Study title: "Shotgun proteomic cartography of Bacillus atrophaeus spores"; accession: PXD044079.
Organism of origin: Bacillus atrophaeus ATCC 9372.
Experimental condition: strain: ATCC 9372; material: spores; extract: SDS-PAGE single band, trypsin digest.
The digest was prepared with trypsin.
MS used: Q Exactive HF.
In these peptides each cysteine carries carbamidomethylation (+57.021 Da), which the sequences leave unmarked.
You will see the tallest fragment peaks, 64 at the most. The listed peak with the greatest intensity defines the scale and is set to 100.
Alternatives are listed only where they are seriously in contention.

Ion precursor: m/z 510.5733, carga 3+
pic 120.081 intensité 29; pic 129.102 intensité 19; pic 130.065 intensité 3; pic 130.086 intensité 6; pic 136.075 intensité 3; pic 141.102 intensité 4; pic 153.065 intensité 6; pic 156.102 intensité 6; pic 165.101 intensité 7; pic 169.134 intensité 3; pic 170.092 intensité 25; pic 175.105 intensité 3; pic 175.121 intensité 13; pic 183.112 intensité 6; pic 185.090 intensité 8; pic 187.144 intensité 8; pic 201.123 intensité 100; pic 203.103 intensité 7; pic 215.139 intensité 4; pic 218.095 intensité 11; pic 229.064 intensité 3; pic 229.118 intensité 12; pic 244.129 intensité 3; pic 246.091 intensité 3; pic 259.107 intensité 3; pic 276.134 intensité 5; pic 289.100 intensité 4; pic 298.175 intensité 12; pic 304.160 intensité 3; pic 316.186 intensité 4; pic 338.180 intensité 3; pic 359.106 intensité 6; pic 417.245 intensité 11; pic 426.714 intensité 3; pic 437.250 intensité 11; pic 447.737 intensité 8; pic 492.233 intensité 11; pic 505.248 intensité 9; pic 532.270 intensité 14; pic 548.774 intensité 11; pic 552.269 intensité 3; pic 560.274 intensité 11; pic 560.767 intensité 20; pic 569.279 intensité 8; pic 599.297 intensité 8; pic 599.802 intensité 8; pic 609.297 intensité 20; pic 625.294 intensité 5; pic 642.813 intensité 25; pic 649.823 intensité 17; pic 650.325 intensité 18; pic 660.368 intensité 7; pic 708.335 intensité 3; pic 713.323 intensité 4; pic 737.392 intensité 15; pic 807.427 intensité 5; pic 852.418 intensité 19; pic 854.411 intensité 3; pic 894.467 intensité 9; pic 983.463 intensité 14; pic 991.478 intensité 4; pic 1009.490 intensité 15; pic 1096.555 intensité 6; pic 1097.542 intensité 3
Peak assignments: {"y1 +R": 175.121, "y2 +E": 304.160, "y3 +I": 417.245, "y4 +D": 532.270, "y5 +K": 660.368, "y6 +F": 807.427, "y7 +S": 894.467, "y7(2+)": 447.737, "y8 +D": 1009.490, "y8(2+)": 505.248, "y9(2+) +Q": 569.279, "y10(2+) +F": 642.813, "y11(2+) +M": 708.335, "b2 +NM": 246.091, "y8-18": 991.478, "y9-18(2+)": 560.274, "y9-17(2+)": 560.767, "b2-17": 229.064, "a2": 218.095, "imm F": 120.081}
Leading candidate: NMFQDSFKDIER
Conf.: almost certain, 99%
Other contenders: n/a
Modified residues: none; Chemical formula: C66H100N18O22S; Theoretical neutral mass: 1528.6980 Da; Mass error: +0.0 ppm; Bond coverage: 11 of 11; Protein's organism: Bacillus atrophaeus; Observed mass: 1528.698 Da; Residues whose order the peaks leave open: none
Probably mixed in: DITTLMDKGDVYR [z=3] - b2 229.118, y2 338.180, y3 437.250, y5 609.297, y6 737.392, y7 852.418, y8 983.463